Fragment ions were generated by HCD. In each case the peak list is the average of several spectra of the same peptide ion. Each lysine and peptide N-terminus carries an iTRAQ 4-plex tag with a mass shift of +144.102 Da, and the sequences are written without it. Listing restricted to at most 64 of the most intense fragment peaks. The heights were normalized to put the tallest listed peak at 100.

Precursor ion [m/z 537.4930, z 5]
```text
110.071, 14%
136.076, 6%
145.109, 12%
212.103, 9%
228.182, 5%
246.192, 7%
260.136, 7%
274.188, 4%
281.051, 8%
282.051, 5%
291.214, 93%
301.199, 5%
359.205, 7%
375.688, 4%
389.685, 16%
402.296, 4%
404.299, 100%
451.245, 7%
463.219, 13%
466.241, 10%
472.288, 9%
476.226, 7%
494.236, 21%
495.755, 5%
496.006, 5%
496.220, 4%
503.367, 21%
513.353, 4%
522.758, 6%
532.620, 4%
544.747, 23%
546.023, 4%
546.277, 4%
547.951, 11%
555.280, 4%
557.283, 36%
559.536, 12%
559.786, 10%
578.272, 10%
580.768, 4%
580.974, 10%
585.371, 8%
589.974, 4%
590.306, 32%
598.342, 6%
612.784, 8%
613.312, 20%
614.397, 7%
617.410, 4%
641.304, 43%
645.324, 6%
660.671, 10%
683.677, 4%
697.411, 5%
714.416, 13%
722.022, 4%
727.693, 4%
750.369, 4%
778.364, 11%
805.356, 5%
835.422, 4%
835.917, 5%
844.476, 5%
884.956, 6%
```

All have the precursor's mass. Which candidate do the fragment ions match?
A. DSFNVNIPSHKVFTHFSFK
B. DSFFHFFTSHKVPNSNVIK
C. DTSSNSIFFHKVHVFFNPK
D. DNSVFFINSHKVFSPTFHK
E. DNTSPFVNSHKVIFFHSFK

Option: B; peptide: DSFFHFFTSHKVPNSNVIK. How many b and y ions does each candidate match? 3 for A, 16 for B, 3 for C, 2 for D and 2 for E.

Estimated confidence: very high
Fragment matches:
404.299  y(2)
291.214  y(1)
641.304  b(4)
557.283  b(11)³⁺
590.306  b(12)³⁺
503.367  y(3)
494.236  b(3)
613.312  a(4)
389.685  b(5)²⁺
110.071  H immonium
463.219  b(6)²⁺
145.109  tag ion
778.364  b(5)
578.272  b(8)-H2O²⁺
660.671  b(14)³⁺
466.241  a(3)
212.103  internal PN
260.136  b(1)
476.226  b(3)-H2O
598.342  internal TSHK
884.956  b(12)²⁺
835.917  b(11)²⁺ 13C
750.369  a(5)
727.693  b(16)³⁺
617.410  y(4)
835.422  b(11)²⁺
274.188  y(1)-NH3